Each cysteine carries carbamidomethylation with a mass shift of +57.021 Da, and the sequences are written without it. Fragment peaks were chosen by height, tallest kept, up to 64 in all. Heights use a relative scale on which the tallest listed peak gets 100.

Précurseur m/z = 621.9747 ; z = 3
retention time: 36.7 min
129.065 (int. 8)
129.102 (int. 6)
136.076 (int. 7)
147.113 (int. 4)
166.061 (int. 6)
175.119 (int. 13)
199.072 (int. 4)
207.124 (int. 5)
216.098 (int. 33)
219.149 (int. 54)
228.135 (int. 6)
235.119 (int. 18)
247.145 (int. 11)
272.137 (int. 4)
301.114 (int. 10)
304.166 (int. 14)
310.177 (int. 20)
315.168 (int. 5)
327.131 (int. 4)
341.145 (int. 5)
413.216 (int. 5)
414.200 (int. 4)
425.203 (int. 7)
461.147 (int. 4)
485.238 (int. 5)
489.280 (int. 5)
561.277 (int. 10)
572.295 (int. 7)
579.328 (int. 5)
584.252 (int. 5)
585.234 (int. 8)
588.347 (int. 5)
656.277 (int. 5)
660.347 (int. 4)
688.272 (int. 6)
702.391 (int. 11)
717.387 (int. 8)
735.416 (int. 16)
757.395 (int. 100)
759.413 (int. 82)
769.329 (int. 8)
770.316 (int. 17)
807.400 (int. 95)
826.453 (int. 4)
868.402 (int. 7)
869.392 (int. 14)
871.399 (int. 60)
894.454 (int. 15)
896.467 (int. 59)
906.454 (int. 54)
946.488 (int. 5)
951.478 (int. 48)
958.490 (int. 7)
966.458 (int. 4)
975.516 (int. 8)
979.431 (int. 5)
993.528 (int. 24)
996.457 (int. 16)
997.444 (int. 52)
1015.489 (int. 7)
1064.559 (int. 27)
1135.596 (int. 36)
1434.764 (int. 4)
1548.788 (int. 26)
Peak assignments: y1 at 175.12, y4 at 489.28, y5 at 588.35, y6 at 702.39, y7 at 759.41, y8 at 896.47, y9 at 993.53, b4 at 485.24, b7 at 871.40, y9-H2O at 975.52, b7-CH4SO at 807.40, int QVS at 315.17
Candidate sequences:
- [Gln->pyro-Glu]-QLLM[Oxidation]DRDPHGNVQVSR (very strong, 99%)
Formula: C77H126N26O26S; Theoretical neutral mass: 1862.9057 Da; Error: -1.9 ppm; Intensity explained: 33%; Bond coverage: 8 of 15; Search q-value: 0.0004; Observed mass: 1862.902 Da; Stretches of unproven order: Q1-M4, D5-D7, Q13-S15

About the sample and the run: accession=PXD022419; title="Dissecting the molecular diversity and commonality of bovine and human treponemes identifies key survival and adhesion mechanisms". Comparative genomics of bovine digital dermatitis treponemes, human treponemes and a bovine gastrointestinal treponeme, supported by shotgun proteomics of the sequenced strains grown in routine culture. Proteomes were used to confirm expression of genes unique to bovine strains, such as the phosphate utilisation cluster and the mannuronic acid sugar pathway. Experimental condition: organism: Treponema phagedenis; material: cell pellet. The peptides come from proteins digested with trypsin. Instrument for these spectra: Q Exactive.